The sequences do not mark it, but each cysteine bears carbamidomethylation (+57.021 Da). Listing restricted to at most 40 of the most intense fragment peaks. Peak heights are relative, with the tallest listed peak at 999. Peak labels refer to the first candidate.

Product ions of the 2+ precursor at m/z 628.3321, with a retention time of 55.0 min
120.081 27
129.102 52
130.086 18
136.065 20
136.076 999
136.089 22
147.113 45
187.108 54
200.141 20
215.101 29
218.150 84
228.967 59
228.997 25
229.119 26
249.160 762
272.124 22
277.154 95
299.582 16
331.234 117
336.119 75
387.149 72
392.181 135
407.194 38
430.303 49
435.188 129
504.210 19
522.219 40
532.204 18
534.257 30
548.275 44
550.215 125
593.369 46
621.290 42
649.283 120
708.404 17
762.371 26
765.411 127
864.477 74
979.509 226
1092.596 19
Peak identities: 129.10: y1-H2O, 130.09: y1-NH3, 136.08: imm. Y, 147.11: y1, 187.11: DV-CO internal, 200.14: y2-H2O, 215.10: DV internal, 218.15: y2, 229.12: ID internal, 249.16: a2, 272.12: DVG internal, 277.15: b2, 331.23: y3, 336.12: GDY internal, 387.15: DVGD internal, 392.18: b3, 430.30: y4, 435.19: VGDY internal, 548.28: b5, 593.37: y5, 765.41: y7, 864.48: y8, 979.51: y9, 1092.60: y10
Top candidate: YIDVGDYVIAK
Certainty: almost certain, 99%
PTMs: none; Calculated monoisotopic mass: 1254.6496 Da; Precursor error: +0.0 ppm; Intensity explained: 84%; Bonds covered: 10 of 10; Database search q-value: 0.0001; Measured neutral mass: 1254.650 Da

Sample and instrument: Experimental condition: organism: Metallosphaera javensis; material: whole cells; treatment: none (host monoculture). Proteolytic enzyme: trypsin. Fragmentation: HCD; instrument: Orbitrap Exploris 480.